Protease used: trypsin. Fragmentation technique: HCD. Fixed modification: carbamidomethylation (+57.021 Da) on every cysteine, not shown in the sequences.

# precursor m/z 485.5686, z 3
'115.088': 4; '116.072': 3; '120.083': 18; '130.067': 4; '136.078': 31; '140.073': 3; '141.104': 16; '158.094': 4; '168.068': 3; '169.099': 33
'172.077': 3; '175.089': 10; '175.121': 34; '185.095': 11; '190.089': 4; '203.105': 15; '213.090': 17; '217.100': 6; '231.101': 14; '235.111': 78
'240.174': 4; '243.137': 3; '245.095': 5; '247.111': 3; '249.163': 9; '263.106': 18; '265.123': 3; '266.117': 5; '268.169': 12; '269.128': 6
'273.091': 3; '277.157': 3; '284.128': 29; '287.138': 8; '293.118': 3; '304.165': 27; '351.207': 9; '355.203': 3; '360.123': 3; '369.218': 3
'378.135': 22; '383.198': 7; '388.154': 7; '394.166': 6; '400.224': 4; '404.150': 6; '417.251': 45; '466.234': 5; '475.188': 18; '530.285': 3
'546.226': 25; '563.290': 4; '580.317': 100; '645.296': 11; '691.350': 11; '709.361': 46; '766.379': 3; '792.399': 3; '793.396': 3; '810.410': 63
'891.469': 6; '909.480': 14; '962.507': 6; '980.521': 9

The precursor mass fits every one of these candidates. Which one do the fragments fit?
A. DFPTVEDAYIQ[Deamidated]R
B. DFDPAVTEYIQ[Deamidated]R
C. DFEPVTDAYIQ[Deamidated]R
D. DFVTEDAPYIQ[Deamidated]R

(B)

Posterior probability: 0.99
Annotated peaks: 120.083 is immonium F, 136.078 is immonium Y, 141.104 is int PA-CO, 158.094 is y1-NH3, 169.099 is int PA, 175.121 is y1, 185.095 is int DP-CO, 203.105 is int TE-CO, 213.090 is int DP, 231.101 is int TE, 235.111 is a2, 243.137 is int IQ[Deamidated], 245.095 is b2-H2O, 249.163 is int YI-CO, 263.106 is b2, 265.123 is int EY-CO, 268.169 is int PAV, 277.157 is int YI, 284.128 is int DPA, 287.138 is y2-NH3, 293.118 is int EY, 304.165 is y2, 360.123 is b3-H2O, 369.218 is int PAVT, 378.135 is b3, 383.198 is int DPAV, 394.166 is int TEY, 400.224 is y3-NH3, 417.251 is y3, 475.188 is b4, 530.285 is y9-H2O 2+, 546.226 is b5, 563.290 is y4-NH3, 580.317 is y4, 645.296 is b6, 691.350 is y5-H2O, 709.361 is y5, 792.399 is y6-H2O, 793.396 is y6-H2O isotope, 810.410 is y6, 891.469 is y7-H2O, 909.480 is y7, 962.507 is y8-H2O, 980.521 is y8